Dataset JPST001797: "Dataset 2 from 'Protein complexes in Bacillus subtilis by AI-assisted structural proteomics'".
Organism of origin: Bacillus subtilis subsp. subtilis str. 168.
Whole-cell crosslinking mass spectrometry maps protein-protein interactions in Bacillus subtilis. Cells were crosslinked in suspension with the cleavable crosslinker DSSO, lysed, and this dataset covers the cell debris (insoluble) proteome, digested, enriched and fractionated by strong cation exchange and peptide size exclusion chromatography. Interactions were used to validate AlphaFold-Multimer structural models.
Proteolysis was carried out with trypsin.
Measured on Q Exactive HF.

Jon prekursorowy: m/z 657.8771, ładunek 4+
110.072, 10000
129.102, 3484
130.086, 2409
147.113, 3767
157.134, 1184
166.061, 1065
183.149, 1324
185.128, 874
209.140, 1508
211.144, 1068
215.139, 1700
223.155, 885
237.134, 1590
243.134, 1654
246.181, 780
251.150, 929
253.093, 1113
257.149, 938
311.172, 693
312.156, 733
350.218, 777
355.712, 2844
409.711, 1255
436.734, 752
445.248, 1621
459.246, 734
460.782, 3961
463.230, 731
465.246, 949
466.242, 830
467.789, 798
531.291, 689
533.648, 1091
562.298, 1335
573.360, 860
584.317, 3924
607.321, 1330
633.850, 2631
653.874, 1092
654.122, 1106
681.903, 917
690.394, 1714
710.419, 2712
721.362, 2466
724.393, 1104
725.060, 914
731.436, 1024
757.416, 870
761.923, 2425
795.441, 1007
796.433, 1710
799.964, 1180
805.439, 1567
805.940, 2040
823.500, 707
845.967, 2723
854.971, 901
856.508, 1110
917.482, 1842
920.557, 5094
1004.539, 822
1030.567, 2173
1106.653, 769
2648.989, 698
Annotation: y1 +K (147.113) | y2 +V (246.181) | y8++ (467.789) | y12++ (681.903) | y13++ +V (731.436) | y14++ +H (799.964) | y14+++ (533.648) | y15++ +I (856.508) | b2 +LE (243.134) | b5 +NHI (607.321) | b6 +N (721.362) | b7++ +P (409.711) | b8 +V (917.482) | b8++ (459.246) | b9 +I (1030.567) | b10++ +H (584.317) | b11++ +V (633.850) | b12++ +I (690.394) | b20+++ (757.416) | y1-H2O (129.102) | y1-NH3 (130.086) | a2 (215.139) | internal PI-CO (183.149) | internal HV-CO (209.140) | internal PI (211.144) | internal HI-CO (223.155) | internal HV (237.134) | internal HI (251.150) | internal HD (253.093) | internal NPV (311.172) | internal VIH (350.218) | internal PIHD (463.230) | immonium H (110.072)
Candidate: LENHINPVIHVIESVPIHDLLVK
Assignment confidence: firm, 99%
Modified residues: none
Monoisotopic mass: 2627.4799 Da
Mass error: -0.2 ppm
Intensity explained: 56%
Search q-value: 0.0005
Observed mass: 2627.479 Da
Stretches of unproven order: L1-E2, N3-I5, E13-V15, P16-L20